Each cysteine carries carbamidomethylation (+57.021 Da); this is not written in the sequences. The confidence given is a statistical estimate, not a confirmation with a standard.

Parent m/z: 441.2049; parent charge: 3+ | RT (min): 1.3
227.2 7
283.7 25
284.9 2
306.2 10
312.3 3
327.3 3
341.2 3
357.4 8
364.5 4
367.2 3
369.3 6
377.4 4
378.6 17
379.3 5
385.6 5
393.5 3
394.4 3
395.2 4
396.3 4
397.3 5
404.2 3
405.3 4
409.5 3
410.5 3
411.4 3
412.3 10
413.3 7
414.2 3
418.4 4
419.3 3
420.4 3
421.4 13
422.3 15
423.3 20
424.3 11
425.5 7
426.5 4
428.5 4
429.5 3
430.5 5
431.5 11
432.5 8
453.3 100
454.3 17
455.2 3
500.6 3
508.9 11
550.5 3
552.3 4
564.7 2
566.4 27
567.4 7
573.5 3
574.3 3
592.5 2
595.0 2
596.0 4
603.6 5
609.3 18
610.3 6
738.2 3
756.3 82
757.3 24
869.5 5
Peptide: MDYAAGFIFMR
Confidence: 99%
PTMs: none
Chemical formula: C61H88N14O15S2
Calculated mass: 1320.5995 Da
Intensity explained: 62%
Measured neutral mass: 1320.593 Da
Stretches of unproven order: M1-A4
Annotation:
306.2 → y2 +MR
453.3 → y3 +F
566.4 → y4 +I
283.7 → y4++
357.4 → y5++ +F
421.4 → y7++ +AG
552.3 → b5
609.3 → b6 +G
756.3 → b7 +F
378.6 → b7++
869.5 → b8 +I
508.9 → b9++ +F
574.3 → b10++ +M
454.3 → y3 isotope
567.4 → y4 isotope
610.3 → b6 isotope
757.3 → b7 isotope

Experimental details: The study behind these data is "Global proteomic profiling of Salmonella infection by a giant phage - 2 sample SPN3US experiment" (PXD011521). Digestion of the proteins employed trypsin. Measured on LTQ Orbitrap Velos. Expect fragment mass errors of up to 0.5 m/z.